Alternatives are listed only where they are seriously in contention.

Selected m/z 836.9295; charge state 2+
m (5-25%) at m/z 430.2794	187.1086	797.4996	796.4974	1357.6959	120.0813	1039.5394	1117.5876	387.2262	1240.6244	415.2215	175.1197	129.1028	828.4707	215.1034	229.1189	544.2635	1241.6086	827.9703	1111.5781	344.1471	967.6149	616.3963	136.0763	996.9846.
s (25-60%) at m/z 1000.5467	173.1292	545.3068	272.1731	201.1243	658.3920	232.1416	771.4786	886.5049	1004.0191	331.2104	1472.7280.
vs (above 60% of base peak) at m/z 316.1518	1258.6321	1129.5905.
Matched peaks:
y1+ +R: 175.1197
y2+ +G: 232.1416
y3+ +V: 331.2104
y4+ +V: 430.2794
y5+ +D: 545.3068
y6+ +L: 658.3920
y7+ +L: 771.4786
y8+ +D: 886.5049
y9+ +N: 1000.5467
y10+ +E: 1129.5905
y11+ +E: 1258.6321
y12+ +V: 1357.6959
y13+ +D: 1472.7280
b2+ +SL: 201.1243
b3+ +D: 316.1518
b4+ +V: 415.2215
b5+ +E: 544.2635
y10-H2O+: 1111.5781
y11-H2O+: 1240.6244
y11-NH3+: 1241.6086
a2+: 173.1292
a4+: 387.2262
internal-DV-CO: 187.1086
internal-DV: 215.1034
internal-LD: 229.1189
internal-DVE: 344.1471
Candidate sequences: {"SLDVEENDLLDVVGR": "firm, 99%"}
PTMs: none | Formula: C70H117N19O28 | Precursor error: +7.7 ppm | Explained intensity: 79% | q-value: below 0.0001 | Source protein: Conserved hypothetical archaeal protein (MMP1070, Q6LYC1) | Residues the ladder does not order: S1-L2

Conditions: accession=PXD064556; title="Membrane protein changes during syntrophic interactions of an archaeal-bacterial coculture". The study's record names Nitratidesulfovibrio vulgaris str. Hildenborough and Methanococcus maripaludis S2. The sample: material: whole cells; medium: CCMA medium, anaerobic, 37 °C; time: stationary phase. The sample was digested using trypsin. How were the spectra acquired? On Orbitrap Exploris 480, using HCD.